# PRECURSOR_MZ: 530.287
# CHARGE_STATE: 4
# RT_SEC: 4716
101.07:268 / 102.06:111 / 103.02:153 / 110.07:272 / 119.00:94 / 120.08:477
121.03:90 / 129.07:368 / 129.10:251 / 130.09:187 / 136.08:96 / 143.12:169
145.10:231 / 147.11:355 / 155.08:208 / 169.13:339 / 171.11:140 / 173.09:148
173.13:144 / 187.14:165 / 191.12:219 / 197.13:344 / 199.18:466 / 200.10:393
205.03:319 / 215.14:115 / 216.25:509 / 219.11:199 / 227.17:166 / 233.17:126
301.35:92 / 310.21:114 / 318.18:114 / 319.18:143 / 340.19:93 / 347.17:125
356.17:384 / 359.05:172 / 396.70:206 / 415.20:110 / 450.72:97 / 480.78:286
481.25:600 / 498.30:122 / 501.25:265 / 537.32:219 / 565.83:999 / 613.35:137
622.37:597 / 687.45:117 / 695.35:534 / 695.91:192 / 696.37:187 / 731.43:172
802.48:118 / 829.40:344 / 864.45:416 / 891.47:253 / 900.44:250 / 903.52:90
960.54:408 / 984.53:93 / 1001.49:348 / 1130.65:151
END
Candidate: AFHPIEPVLITASEDHTLK
Chance of being right: 99%
Elemental formula: C97H152N24O29
Monoisotopic mass: 2117.1157 Da
Intensity explained: 32%
Backbone bonds with an ion: 10 of 18
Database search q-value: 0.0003
Protein match: Striatin (Strn, O55106)
Residues: 470-488
Protein's organism: Mus musculus
Precursor neutral mass: 2117.119 Da
Order not shown by the fragments: A1-F2, P4-E6, S13-D15, H16-L18
Assignments:
mz,ion
695.35,b6
120.08,imm(F)
356.17,b3
147.11,y1
1001.49,y9
829.40,y7
110.07,imm(H)
501.25,y9(2+)
891.47,b8
129.10,y1-H2O
900.44,y8
191.12,a2
396.70,b7(2+)
219.11,b2
130.09,y1-NH3
498.30,y4
310.21,int(PVL)
102.06,imm(E)
450.72,y8(2+)
340.19,int(PIE)

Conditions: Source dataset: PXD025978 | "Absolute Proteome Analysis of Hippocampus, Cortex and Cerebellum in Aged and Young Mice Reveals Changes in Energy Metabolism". Biological source: Mus musculus. Cleavage enzyme: trypsin. Note that the data were acquired on Q Exactive HF with HCD fragmentation.